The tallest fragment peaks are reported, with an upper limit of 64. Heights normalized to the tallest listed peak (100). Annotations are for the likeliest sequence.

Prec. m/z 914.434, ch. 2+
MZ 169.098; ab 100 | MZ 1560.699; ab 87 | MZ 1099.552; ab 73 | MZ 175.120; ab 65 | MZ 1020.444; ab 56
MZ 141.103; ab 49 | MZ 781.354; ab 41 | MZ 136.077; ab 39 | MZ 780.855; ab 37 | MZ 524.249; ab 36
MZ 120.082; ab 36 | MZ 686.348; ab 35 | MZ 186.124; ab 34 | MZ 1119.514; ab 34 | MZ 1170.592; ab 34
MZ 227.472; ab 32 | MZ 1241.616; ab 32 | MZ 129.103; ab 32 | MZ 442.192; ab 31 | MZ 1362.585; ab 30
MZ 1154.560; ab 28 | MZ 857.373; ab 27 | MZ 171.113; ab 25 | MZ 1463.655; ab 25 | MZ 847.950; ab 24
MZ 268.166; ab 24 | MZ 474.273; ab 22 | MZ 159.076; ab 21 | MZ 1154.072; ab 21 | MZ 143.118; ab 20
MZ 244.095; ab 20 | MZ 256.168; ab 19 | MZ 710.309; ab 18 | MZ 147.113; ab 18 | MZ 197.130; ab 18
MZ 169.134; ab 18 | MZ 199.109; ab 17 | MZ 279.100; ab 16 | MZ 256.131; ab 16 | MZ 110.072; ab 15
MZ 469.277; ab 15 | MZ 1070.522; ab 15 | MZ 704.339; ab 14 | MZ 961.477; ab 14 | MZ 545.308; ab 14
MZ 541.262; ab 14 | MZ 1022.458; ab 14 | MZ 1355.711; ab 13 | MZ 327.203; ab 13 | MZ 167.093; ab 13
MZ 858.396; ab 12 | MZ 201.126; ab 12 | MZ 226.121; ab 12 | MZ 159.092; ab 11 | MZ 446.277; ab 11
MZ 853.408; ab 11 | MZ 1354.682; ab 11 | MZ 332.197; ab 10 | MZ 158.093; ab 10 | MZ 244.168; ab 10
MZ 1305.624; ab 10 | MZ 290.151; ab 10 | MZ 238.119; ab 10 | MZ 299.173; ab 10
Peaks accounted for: 175.120 (y1 +R), 290.151 (y2 +D), 524.249 (y4 +SF), 710.309 (y6 +AD), 857.373 (y7 +F), 1020.444 (y8 +Y), 1119.514 (y9 +V), 1463.655 (y12 +TGE[+57.0215]), 1560.699 (y13 +P), 780.855 (y13++), 169.098 (b2 +AP), 268.166 (b3 +V), 158.093 (y1-NH3), 141.103 (a2), 159.076 (int(TG)), 169.134 (int(PV-CO)), 171.113 (int(PT-CO)), 197.130 (int(PV)), 199.109 (int(PT)), 238.119 (int(PTG-H2O)), 244.095 (int(GE[+57.0215])), 256.131 (int(PTG)), 442.192 (int(PTGE[+57.0215])), 541.262 (int(PTGE[+57.0215]V)), 120.082 (F immonium), 136.077 (Y immonium), 781.354 (y13++ M+1)
Top hit: APVPTGE[+57.0215]VYFADSFDR
Match probability: 75%
Measured neutral mass: 1826.853 Da

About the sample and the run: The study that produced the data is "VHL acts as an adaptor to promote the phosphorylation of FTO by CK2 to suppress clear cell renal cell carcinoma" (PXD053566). Sample species: Homo sapiens. Peptides were generated by digestion with trypsin. Instrument used: Q Exactive HF. Fragmentation used: HCD.